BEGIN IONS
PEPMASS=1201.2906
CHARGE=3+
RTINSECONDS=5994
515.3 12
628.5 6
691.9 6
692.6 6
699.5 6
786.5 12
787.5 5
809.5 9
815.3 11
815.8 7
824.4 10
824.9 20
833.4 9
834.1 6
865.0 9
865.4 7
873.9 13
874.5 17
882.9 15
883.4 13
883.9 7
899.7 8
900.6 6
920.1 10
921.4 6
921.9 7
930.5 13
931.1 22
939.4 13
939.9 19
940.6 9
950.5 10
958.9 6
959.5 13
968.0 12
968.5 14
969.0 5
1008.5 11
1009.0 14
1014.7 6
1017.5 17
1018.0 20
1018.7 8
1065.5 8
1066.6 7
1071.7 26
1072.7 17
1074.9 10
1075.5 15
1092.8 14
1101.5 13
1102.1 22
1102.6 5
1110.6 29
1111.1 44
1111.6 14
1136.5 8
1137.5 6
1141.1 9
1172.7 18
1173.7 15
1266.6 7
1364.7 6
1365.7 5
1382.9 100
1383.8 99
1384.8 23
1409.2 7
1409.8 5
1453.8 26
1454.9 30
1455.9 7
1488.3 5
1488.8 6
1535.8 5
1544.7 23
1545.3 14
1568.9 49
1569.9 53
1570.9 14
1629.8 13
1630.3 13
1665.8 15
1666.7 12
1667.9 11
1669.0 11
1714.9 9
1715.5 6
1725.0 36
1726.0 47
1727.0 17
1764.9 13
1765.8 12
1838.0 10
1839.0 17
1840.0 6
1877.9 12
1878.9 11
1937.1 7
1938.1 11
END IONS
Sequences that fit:
  DDDK[TMTpro]GDDAGGGGTTVVIGVDAPLTGDLSALGLGIR [high]
PTMs: a TMTpro tag on K4
Elemental formula: C146[13C]7H254N40[15N]2O57
Monoisotopic mass: 3600.8444 Da
Precursor mass error: +1.6 ppm
Explained intensity: 56%
Source protein: Branched-chain amino acid ABC transporter, amino acid-binding protein (KY5_1964, A0A291Q5U5)
Location: 27-61
Taxon: Streptomyces formicae
Peak labels: y5 at 515.3, y6 at 628.5, y14(2+) at 691.9, y7 at 699.5, y8 at 786.5, y8 isotope at 787.5, b15(2+) at 833.4, b16(2+) at 882.9, y9 at 899.7, b17-H2O(2+) at 930.5, b17(2+) at 939.4, b6 at 950.5, b18(2+) at 968.0, b19-H2O(2+) at 1008.5, y10 at 1014.7, b19(2+) at 1017.5, b7 at 1065.5, y11 at 1071.7, y11 isotope at 1072.7, b20(2+) at 1075.5, b21-H2O(2+) at 1101.5, b21(2+) at 1110.6, b8 at 1136.5, b8 isotope at 1137.5, y12 at 1172.7, y12 isotope at 1173.7, b12 at 1364.7, b12 isotope at 1365.7, y14 at 1382.9, y14 isotope at 1383.8, y15 at 1453.8, y16 at 1568.9, y16 isotope at 1569.9, b32(2+) at 1629.8, b15 at 1665.8, b15 isotope at 1666.7, y18 at 1725.0, y18 isotope at 1726.0, b16 at 1764.9, b16 isotope at 1765.8, y19 at 1838.0, b17 at 1877.9, b17 isotope at 1878.9, y20 at 1937.1

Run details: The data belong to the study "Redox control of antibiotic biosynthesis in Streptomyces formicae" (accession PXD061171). The sample was sourced from Streptomyces formicae. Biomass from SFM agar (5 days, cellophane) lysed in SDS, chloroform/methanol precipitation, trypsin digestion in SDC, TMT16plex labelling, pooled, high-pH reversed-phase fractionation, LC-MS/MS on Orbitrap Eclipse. Experimental condition: material: whole-cell biomass; medium: SFM agar; time: 5 days growth. Digest: trypsin. Fragmentation was carried out by CID, with Orbitrap Eclipse as the instrument. Fragments were measured at unit resolution, so match them within 0.5 m/z.